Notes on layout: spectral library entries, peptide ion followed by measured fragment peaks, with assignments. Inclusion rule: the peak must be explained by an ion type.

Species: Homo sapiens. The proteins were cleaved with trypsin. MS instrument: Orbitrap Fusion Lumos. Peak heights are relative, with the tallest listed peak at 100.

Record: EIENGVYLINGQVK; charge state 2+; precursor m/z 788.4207
136.08 / 29 [imm Y], 147.11 / 14 [y1], 215.14 / 71 [a2], 225.12 / 13 [b2-H2O]
243.13 / 17 [b2], 300.13 / 11 [internal-NGQ], 431.26 / 18 [y4], 525.23 / 35 [b5-H2O]
545.30 / 42 [y5], 658.39 / 36 [y6], 771.47 / 30 [y7], 934.53 / 100 [y8]
1090.62 / 28 [y10], 1204.67 / 12 [y11], 1333.73 / 13 [y12]
Match confidence: 99%

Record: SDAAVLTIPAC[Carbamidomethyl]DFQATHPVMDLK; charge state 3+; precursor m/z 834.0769
197.13 / 12 [internal-PV], 203.07 / 17 [b2], 260.20 / 29 [y2], 274.10 / 73 [b3]
345.14 / 68 [b4], 416.21 / 13 [a5], 426.20 / 12 [b5-H2O], 444.15 / 17 [internal-PAC[Carbamidomethyl]D]
444.21 / 29 [b5], 506.26 / 11 [y4], 640.33 / 28 [b7-H2O], 702.38 / 47 [y6]
781.36 / 11 [y13^2], 865.40 / 100 [y15^2], 940.48 / 16 [y8], 1011.52 / 26 [y9]
1139.60 / 10 [y10], 1286.66 / 10 [y11], 1287.66 / 12 [y11 isotope], 1401.69 / 10 [y12]
1729.80 / 23 [y15]
Match confidence: 99%